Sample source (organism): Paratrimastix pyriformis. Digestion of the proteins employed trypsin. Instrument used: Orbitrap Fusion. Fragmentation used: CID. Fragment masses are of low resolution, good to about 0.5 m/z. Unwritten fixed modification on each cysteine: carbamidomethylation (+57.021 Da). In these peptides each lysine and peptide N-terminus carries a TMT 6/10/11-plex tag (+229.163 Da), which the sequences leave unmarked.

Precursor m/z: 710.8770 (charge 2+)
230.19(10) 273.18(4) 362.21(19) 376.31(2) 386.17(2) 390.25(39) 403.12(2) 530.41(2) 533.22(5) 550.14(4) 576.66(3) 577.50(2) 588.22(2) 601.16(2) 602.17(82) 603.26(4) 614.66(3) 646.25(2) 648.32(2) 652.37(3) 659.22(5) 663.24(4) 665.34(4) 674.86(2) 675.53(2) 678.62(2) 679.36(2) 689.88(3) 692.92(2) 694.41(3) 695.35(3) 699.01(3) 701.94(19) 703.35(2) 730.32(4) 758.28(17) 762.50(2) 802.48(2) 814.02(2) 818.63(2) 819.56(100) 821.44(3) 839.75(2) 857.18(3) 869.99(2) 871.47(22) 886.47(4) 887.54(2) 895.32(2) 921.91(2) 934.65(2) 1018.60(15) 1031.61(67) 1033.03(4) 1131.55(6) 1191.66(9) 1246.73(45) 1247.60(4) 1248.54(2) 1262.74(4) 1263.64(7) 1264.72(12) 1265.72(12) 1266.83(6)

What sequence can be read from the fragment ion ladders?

Precursor: m/z 710.8770; charge: 2+; neutral mass: 1419.739 Da.

The y ions, taken from the C-terminus, build up from water plus a proton (19.018):
y 550.14: +531.12 = an unread stretch
y 819.56: +269.42 = tentatively L/I + R, order unknown
y 1031.61: +212.05 = tentatively D + P, or L/I + V, order unknown
MH+ - last y ion: 389.14 = C(+57.02) with the terminal +229.16

Starting from a proton (1.007), the b series reads from the N-terminus:
b1 390.25: +389.24 = C(+57.02) with the terminal +229.16
b3 602.17: +211.92 = tentatively D + P, or L/I + V, order unknown
b4 659.22: +57.05 = G
b5 758.28: +99.06 = V
b6 871.47: +113.19 = L/I
b7 1018.60: +147.13 = F
b8 1131.55: +112.95 = L/I
b9 1246.73: +115.18 = D
Spacing between the final b ion and MH+ minus water: 156.01 = R

Combined: C[gap 211.92]GVLFLDR. These steps give only the mass of each gap. L is written for L/I.

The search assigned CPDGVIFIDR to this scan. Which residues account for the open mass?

211.92 = PD (calculated 212.080)
Its calculated mass is 1419.738 Da, and the precursor gives 1419.739.

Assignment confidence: confident
Fragment assignments: {"y2-NH3": 273.18, "a1": 362.21, "y3-NH3": 386.17, "b1": 390.25, "y4-NH3": 533.22, "y4": 550.14, "b3": 602.17, "b3 M+1": 603.26, "b4": 659.22, "p-H2O^2": 701.94, "a5": 730.32, "b5": 758.28, "y7": 819.56, "b6": 871.47, "b7": 1018.60, "y9": 1031.61, "b8": 1131.55, "b9": 1246.73, "b9 M+1": 1247.60}